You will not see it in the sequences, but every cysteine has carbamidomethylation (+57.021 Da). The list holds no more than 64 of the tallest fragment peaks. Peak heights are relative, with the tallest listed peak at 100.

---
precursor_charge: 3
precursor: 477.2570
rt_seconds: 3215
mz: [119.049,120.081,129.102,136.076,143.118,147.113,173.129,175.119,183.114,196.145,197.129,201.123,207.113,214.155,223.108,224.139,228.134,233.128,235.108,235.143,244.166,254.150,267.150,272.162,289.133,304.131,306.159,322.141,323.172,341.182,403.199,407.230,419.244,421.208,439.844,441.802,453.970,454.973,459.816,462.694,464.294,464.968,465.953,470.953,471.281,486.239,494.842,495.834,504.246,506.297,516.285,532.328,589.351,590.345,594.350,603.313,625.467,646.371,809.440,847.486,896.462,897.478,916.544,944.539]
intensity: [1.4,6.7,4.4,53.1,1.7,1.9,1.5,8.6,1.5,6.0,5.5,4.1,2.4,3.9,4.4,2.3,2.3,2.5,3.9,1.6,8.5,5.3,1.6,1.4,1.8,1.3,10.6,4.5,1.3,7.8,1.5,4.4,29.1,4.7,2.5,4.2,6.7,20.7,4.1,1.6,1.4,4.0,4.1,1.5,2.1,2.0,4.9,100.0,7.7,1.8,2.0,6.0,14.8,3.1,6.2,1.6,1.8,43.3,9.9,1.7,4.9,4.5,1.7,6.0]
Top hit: LSAYVSYGGLLMR (almost certain)
Mods: none; Chemical formula: C65H104N16O18S; Monoisotopic mass: 1428.7435 Da; Error: +3.9 ppm; Matched intensity: 47%; From protein: DNA-directed RNA polymerases I, II, and III subunit RPABC3 (POLR2H, P52434); Measured neutral mass: 1428.749 Da
Ion assignments: 136.076 -> imm. Y; 646.371 -> y6; 419.244 -> y3; 589.351 -> y5; 306.159 -> y2; 809.440 -> y7; 175.119 -> y1; 244.166 -> a3; 532.328 -> y4; 254.150 -> b3-H2O; 896.462 -> y8; 421.208 -> internal-SAYV; 322.141 -> internal-SAY; 201.123 -> b2; 235.108 -> internal-AY; 207.113 -> internal-AY-CO; 228.134 -> internal-GGL; 516.285 -> b5-H2O; 289.133 -> y2-NH3; 603.313 -> b6-H2O; 173.129 -> a2; 183.114 -> b2-H2O; 272.162 -> b3; 304.131 -> internal-SAY-H2O

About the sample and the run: Species of origin: Homo sapiens. The proteins had been digested by trypsin. Fragmentation by HCD.